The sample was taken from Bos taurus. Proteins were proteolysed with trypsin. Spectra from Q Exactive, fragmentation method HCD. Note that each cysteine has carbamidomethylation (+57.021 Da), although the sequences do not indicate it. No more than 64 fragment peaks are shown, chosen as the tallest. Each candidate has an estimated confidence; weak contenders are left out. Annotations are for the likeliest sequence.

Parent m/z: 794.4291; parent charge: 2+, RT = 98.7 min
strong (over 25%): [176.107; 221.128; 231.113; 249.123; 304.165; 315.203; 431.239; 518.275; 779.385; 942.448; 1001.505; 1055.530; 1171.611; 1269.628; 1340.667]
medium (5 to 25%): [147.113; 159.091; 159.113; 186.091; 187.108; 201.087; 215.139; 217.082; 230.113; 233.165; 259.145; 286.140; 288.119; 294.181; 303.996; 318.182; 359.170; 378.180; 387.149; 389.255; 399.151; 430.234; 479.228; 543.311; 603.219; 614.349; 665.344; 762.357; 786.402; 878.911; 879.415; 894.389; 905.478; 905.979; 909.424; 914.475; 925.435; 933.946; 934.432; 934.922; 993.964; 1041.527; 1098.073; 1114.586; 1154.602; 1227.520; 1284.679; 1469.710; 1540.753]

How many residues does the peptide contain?
The peptide has 15 residues.

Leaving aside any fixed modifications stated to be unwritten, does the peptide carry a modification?
No.

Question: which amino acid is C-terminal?
K, lysine.

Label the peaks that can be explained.
m/z 147.113: y1+
m/z 315.203: y3+
m/z 430.234: y4+
m/z 543.311: y5+
m/z 614.349: y6+
m/z 914.475: y8+
m/z 1001.505: y9+
m/z 1114.586: y10+
m/z 1171.611: y11+
m/z 1284.679: y12+
m/z 304.165: b3+
m/z 318.182: int(GFI)
m/z 159.091: imm(W)

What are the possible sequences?
VGFIGISNWALDPAK - 0.99
Probably co-isolated: FTFTQSEAEADVLYNFSHFK [z=3] - b2+ 249.123, y2+ 294.181, y3+ 431.239, y4+ 518.275, y5+ 665.344, y6+ 779.385, y7+ 942.448, y8+ 1055.530, y9+ 1154.602, b11+ 1227.520, y10+ 1269.628, y11+ 1340.667, y12+ 1469.710